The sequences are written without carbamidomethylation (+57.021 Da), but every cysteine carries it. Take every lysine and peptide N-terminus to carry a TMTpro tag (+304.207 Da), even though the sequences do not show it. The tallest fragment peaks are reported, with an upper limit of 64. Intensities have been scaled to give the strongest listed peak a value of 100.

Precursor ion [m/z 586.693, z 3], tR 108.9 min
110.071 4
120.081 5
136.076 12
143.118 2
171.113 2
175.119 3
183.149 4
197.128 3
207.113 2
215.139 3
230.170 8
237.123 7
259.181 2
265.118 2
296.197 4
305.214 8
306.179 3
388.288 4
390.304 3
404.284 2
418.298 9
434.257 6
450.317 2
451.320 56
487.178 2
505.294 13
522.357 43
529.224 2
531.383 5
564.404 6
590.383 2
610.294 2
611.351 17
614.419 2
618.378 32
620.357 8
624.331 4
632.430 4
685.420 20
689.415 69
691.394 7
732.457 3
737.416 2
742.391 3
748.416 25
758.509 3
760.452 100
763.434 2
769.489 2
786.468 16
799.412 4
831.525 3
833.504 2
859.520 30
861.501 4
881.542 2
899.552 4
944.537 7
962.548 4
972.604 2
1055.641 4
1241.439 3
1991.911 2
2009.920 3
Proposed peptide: EALAAVLTYAK
Posterior probability: 0.99
Runners-up: none close
Mods: only the fixed ones | Chemical formula: C69[13C]14H138N14[15N]4O22 | Source protein: Protein transport protein Sec31A (Sec31a, Q3UPL0) | Organism: Mus musculus | Neutral mass: 1757.057 Da | Order not shown by the fragments: none
Fragment assignments:
- imm. Y, 136.076
- int. AV-CO, 143.118
- int. AV, 171.113
- int. LT-H2O, 197.128
- int. LT, 215.139
- int. TY-CO, 237.123
- int. TY, 265.118
- tag ion, 305.214
- b1, 434.257
- y1, 451.320
- b2, 505.294
- y2, 522.357
- a3, 590.383
- b3, 618.378
- y3, 685.420
- b4, 689.415
- a5, 732.457
- b5, 760.452
- y4, 786.468
- a6, 831.525
- b6, 859.520
- y5-H2O, 881.542
- y5, 899.552
- b7, 972.604
- b8-H2O, 1055.641

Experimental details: The sample was prepared from Mus musculus. Sample conditions: material: chondrocytes; extract: total protein (unenriched); fraction: 08. Enzymatic digestion was performed using trypsin. Instrument used: Orbitrap Fusion Lumos.